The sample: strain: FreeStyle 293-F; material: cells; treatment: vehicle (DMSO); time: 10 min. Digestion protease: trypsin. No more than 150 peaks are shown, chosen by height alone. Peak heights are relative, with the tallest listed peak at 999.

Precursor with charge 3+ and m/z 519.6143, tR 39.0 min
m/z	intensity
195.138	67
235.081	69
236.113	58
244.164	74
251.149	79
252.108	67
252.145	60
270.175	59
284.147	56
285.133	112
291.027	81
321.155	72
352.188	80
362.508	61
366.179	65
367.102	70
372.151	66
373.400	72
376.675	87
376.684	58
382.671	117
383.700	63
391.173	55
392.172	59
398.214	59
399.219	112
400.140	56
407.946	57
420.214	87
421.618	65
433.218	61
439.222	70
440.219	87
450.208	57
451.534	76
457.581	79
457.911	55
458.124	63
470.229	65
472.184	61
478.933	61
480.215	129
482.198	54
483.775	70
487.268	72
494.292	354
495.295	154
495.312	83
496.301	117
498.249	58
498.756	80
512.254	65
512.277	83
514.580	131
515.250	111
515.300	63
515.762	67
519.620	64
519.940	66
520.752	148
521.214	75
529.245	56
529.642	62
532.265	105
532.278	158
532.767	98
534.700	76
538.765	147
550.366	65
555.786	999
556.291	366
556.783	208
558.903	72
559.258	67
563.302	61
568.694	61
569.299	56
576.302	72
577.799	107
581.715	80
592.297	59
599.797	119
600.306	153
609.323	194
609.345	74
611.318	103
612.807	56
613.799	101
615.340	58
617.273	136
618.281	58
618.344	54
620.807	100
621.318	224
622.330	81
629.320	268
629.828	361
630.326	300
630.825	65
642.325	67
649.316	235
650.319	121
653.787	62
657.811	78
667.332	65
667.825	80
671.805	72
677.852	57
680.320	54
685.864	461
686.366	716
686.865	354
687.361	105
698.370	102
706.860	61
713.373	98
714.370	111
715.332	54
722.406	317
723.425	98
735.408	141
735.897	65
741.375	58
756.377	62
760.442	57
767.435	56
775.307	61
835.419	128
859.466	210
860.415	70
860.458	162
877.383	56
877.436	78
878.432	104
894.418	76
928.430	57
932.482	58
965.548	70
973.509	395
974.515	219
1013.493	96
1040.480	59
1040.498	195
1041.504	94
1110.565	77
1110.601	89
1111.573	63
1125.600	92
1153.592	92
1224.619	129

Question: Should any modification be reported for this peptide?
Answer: None.

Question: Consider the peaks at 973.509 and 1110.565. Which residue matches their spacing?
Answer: With a residue mass of 137.059, histidine (H) matches the gap of 137.056.

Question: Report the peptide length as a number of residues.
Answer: 13 residues.

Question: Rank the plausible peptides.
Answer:
1) SVIFHNHLDYLAK: 0.99

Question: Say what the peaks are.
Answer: internal-HLD = 366.179, internal-IFH = 398.214, y11^3+ = 457.581, y11^3+ isotope = 457.911, internal-NHLD = 480.215, y4 = 494.292, y4 isotope = 495.295, b9^2+ = 532.265, b9^2+ isotope = 532.767, y9^2+ = 555.786, y9^2+ isotope = 556.291, y5-NH3 = 592.297, y5 = 609.323, b10^2+ = 613.799, y10-NH3^2+ = 620.807, y10^2+ = 629.320, y10^2+ isotope = 629.828, y10^2+ 2nd isotope = 630.326, y10^2+ 3rd isotope = 630.825, y11^2+ = 685.864, y11^2+ isotope = 686.366, y11^2+ 2nd isotope = 686.865, y11^2+ 3rd isotope = 687.361, y6 = 722.406, b7 = 835.419, y7 = 859.466, y8 = 973.509, y8 isotope = 974.515, y9 = 1110.565, y9 isotope = 1111.573